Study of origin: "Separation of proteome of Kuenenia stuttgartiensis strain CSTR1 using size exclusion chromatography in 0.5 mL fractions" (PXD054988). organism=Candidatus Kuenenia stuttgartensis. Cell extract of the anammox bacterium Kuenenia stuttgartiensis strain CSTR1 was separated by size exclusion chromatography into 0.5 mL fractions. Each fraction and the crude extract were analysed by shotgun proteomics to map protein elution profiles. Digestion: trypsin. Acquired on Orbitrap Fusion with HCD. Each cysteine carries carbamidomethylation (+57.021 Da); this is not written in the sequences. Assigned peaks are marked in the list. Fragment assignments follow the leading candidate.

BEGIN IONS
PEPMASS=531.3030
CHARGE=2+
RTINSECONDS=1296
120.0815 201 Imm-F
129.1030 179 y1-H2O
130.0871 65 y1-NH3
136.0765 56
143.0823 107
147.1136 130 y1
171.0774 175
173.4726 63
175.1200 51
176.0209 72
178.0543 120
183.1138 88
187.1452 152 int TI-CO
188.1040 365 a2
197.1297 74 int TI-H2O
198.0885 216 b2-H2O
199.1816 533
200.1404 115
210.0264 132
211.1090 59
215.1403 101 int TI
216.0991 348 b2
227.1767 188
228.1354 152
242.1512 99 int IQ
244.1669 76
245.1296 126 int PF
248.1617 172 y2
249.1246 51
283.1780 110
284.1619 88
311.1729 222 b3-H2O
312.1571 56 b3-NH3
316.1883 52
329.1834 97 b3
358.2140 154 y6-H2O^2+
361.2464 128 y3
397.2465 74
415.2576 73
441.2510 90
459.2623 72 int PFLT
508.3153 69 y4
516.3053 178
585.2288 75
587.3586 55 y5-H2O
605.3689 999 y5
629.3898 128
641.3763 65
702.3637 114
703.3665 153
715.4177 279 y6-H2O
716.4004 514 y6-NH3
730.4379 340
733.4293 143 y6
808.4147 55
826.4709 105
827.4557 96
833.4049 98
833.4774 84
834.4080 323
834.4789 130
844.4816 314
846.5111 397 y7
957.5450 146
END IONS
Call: NTIQPFLTK (0.99)
Mods: none
Chemical formula: C49H80N12O14
Mass error: -0.2 ppm
Share of listed intensity explained: 52%
Backbone bonds with an ion: 7 of 8
Organism: Kuenenia stuttgartiensis
Observed mass: 1060.591 Da